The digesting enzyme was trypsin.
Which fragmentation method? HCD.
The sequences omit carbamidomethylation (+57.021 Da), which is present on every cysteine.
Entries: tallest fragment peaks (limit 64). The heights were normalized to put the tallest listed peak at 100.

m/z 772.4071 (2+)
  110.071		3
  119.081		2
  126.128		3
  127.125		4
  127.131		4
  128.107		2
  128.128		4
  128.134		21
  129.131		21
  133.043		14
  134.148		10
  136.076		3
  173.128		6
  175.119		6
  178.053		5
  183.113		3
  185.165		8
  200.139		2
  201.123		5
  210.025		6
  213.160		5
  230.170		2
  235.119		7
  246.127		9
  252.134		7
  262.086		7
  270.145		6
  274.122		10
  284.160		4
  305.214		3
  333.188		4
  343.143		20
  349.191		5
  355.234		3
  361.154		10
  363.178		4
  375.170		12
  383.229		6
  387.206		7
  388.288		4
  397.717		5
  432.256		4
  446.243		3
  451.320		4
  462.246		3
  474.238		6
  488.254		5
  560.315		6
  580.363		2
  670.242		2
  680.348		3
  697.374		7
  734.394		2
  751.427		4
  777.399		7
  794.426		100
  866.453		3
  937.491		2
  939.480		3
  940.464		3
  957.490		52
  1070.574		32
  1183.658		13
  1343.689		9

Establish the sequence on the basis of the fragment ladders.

The precursor at m/z 772.4071, charge 2+, has a neutral mass of 1542.800 Da.

Stepping through the y ions from the C-terminus, beginning from water plus a proton (19.018):
y1 175.119: +156.101 = R
y3 333.188: +158.069 = a gap (could be A + S, or G + T, in either order)
y4 432.256: +99.068 = V
y5 560.315: +128.059 = Q
y6 697.374: +137.059 = H
y7 794.426: +97.052 = P
y8 957.490: +163.064 = Y
y9 1070.574: +113.084 = L/I
y10 1183.658: +113.084 = L/I
y11 1343.689: +160.031 = C(+57.02)
Beyond the last y ion, up to the whole peptide (MH+): 200.12 = a gap (could be L/I + S, or T + V, in either order)

b series, N-terminal end first, starting from the mass of a proton (1.007):
b2 201.123: +200.116 = a gap (could be L/I + S, or T + V, in either order)
b3 361.154: +160.031 = C(+57.02)
b4 474.238: +113.084 = L/I

Together the steps give <200.116>CLLYPHQV<158.069>R, with each open stretch written as its mass. Any L could be I.

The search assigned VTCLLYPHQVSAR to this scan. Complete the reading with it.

VT weighs 200.116, for the gap of 200.116.
SA weighs 158.069, for the gap of 158.069.
Its calculated mass is 1542.798 Da, and the precursor gives 1542.800.

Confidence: firm
Peaks accounted for: {"imm. H": 110.07, "imm. C(cam)": 133.04, "imm. Y": 136.08, "a2": 173.13, "y1": 175.12, "b2-H2O": 183.11, "b2": 201.12, "internal PH": 235.12, "internal CL-CO": 246.13, "internal TC": 262.09, "internal CL": 274.12, "y3": 333.19, "b3-H2O": 343.14, "y6++": 349.19, "b3": 361.15, "internal PHQ": 363.18, "internal TCL": 375.17, "internal CLL": 387.21, "y7++": 397.72, "y4": 432.26, "a4": 446.24, "internal PHQV": 462.25, "b4": 474.24, "internal TCLL": 488.25, "y5": 560.32, "y6-NH3": 680.35, "y6": 697.37, "y7-NH3": 777.40, "y7": 794.43, "y8-H2O": 939.48, "y8-NH3": 940.46, "y8": 957.49, "y9": 1070.57, "y10": 1183.66, "y11": 1343.69}